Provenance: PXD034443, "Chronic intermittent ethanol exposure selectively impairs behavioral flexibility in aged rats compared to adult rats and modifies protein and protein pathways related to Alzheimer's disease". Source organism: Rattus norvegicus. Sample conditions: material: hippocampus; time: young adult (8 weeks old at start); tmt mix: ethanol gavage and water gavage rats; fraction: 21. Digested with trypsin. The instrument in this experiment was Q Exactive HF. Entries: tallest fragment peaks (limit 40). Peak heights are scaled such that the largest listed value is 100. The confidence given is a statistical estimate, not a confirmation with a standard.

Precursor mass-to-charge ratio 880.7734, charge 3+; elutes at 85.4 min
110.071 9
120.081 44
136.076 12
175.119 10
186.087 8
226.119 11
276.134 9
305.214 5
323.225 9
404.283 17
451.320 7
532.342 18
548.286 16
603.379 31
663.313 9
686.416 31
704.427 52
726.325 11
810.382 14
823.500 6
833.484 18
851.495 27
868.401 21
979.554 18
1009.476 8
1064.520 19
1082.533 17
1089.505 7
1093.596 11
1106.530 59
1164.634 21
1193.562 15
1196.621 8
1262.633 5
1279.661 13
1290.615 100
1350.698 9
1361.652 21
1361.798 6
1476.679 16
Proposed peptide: (tmtpro)-VQATFQNADAPSPQAFDEMLR 0.99
Formula: C109[13C]7H179N29[15N]2O37S
Precursor mass error: +0.4 ppm
Explained intensity: 84%
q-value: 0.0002
Precursor neutral mass: 2639.298 Da
Order not shown by the fragments: Q14-A15, E18-L20
Ions assigned: y11 = 1290.615, y9 = 1106.530, b4 = 704.427, Imm-F = 120.081, b4-H2O = 686.416, b3 = 603.379, b5 = 851.495, y12 = 1361.652, b8 = 1164.634, b2 = 532.342, b5-H2O = 833.484, b6 = 979.554, b1 = 404.283, y4 = 548.286, y13 = 1476.679, y10 = 1193.562, y6 = 810.382, b9 = 1279.661, b7 = 1093.596, PQ internal = 226.119, y1 = 175.119, FQ internal = 276.134, y5 = 663.313, b10 = 1350.698, y8 = 1009.476, NA internal = 186.087, y9-NH3 = 1089.505, a5 = 823.500, b9-NH3 = 1262.633, cleaved tag = 305.214